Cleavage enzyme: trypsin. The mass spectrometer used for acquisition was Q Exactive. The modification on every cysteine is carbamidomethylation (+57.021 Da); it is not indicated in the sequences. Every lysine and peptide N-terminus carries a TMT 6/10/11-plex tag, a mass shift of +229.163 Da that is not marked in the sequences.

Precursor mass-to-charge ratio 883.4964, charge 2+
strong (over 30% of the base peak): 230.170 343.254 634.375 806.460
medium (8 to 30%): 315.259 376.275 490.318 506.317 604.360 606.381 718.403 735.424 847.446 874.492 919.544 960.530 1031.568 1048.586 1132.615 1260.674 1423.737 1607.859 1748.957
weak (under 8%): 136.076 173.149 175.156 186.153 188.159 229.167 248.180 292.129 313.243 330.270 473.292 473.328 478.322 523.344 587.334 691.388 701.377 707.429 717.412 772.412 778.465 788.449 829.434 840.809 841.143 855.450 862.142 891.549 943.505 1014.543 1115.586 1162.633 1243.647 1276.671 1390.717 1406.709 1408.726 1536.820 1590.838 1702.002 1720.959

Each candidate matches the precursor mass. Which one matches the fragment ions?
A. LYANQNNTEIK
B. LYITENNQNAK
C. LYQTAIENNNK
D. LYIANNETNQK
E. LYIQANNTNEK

C.

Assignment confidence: high, 99%
Matched peaks:
  136.076 immonium Y
  230.170 cleaved tag
  292.129 int(YQ)
  315.259 a1
  343.254 b1
  376.275 y1
  473.292 y2-NH3
  478.322 a2
  490.318 y2
  506.317 b2
  587.334 y3-NH3
  604.360 y3
  606.381 a3
  634.375 b3
  701.377 y4-NH3
  707.429 a4
  717.412 b4-H2O
  718.403 y4
  735.424 b4
  778.465 a5
  788.449 b5-H2O
  806.460 b5
  829.434 y5-H2O
  847.446 y5
  874.492 prec-H2O²⁺
  891.549 a6
  919.544 b6
  943.505 y6-NH3
  960.530 y6
  1014.543 y7-NH3
  1031.568 y7
  1048.586 b7
  1115.586 y8-NH3
  1132.615 y8
  1162.633 b8
  1243.647 y9-NH3
  1260.674 y9
  1276.671 b9
  1390.717 b10
  1406.709 y10-NH3
  1423.737 y10